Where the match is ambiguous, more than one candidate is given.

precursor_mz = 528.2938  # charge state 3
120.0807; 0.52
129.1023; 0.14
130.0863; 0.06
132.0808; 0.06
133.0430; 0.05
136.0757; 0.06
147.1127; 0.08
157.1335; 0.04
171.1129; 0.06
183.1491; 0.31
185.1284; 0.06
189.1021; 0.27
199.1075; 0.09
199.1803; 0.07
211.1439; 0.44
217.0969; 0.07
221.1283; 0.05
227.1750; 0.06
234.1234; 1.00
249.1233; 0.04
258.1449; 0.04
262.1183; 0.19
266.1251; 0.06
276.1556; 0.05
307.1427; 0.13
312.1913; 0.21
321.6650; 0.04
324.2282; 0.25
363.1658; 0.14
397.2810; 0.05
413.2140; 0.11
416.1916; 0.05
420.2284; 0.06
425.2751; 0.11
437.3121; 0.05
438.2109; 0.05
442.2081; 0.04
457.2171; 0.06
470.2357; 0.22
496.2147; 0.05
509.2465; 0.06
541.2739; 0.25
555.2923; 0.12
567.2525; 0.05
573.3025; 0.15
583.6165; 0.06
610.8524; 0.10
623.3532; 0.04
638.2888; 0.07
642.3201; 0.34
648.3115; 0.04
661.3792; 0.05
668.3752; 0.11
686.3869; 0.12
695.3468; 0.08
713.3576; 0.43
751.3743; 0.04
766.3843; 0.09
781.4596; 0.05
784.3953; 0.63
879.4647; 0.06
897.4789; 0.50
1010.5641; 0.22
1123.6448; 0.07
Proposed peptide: [+57.0215]-GFTPLILAATAGHEK
Confidence in the match: 0.65
Lower-ranked matches: none found
Precursor neutral mass: 1581.860 Da
Peak identities: 120.0807 immonium F | 129.1023 y1-H2O+ | 130.0863 y1-NH3+ | 147.1127 y1+ | 157.1335 int LA-CO | 171.1129 int TP-CO | 183.1491 int PL-CO | 185.1284 int LA | 199.1075 int TP | 199.1803 int LI-CO | 211.1439 int PL | 221.1283 int FT-CO | 227.1750 int LI | 234.1234 a2+ | 249.1233 int FT | 258.1449 y2-H2O+ | 262.1183 b2+ | 266.1251 int AGH | 276.1556 y2+ | 312.1913 int TPL | 321.6650 y6++ | 324.2282 int PLI | 363.1658 b3+ | 413.2140 y3+ | 425.2751 int TPLI | 437.3121 int PLIL | 442.2081 b4-H2O+ | 470.2357 y4+ | 541.2739 y5+ | 555.2923 b5-H2O+ | 573.3025 b5+ | 610.8524 y12++ | 642.3201 y6+ | 661.3792 y13++ | 668.3752 b6-H2O+ | 686.3869 b6+ | 695.3468 y7-H2O+ | 713.3576 y7+ | 766.3843 y8-H2O+ | 781.4596 b7-H2O+ | 784.3953 y8+ | 879.4647 y9-H2O+ | 897.4789 y9+ | 1010.5641 y10+ | 1123.6448 y11+

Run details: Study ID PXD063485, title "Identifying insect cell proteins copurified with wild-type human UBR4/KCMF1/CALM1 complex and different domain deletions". Taxon: Trichoplusia ni. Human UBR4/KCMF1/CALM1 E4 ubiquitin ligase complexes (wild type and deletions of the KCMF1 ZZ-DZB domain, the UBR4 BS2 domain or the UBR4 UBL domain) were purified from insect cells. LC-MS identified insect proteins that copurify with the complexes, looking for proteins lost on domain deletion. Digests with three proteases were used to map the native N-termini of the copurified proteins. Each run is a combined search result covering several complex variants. Sample details: strain: High Five cells; material: purified recombinant human UBR4/KCMF1/CALM1 complex with copurified insect proteins; extract: HisTrap affinity and size-exclusion purification. Proteolysis: trypsin. Instrument = Orbitrap Exploris 480; fragmentation = HCD.